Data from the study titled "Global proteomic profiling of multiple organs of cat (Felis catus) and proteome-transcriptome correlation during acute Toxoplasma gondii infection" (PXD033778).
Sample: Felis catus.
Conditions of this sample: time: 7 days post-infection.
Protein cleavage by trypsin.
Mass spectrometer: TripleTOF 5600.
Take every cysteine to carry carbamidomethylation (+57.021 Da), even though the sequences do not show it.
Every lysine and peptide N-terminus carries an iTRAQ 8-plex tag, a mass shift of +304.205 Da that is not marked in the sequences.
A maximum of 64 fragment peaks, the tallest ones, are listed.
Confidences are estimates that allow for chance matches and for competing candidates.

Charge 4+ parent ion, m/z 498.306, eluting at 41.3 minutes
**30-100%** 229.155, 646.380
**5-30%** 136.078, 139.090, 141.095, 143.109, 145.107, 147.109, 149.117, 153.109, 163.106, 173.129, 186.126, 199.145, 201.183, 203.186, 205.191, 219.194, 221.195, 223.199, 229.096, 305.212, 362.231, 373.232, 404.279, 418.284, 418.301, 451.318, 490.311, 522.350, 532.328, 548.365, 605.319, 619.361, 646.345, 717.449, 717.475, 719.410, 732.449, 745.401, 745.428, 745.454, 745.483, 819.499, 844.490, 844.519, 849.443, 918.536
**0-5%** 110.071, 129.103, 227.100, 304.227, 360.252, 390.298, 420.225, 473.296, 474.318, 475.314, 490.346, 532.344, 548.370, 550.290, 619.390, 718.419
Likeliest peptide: LGGNVVVSLEGKPL
Probability: 99%
Modifications: only the fixed ones
Formula: C76[13C]14H156N22[15N]2O25
Calculated monoisotopic mass: 1989.2084 Da
Matched intensity: 38%
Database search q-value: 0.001
Protein: ADF-H domain-containing protein (CFL2, A0ABI7WY90)
Measured neutral mass: 1989.195 Da
Residues the ladder does not order: V7-K12, P13-L14
Peak identities:
ion	m/z
int(GGN)	229.096
y2	229.155
intact tag	305.212
a1	390.298
b1	418.301
b2	475.314
b3	532.344
b4	646.380
b5	745.454
b6	844.519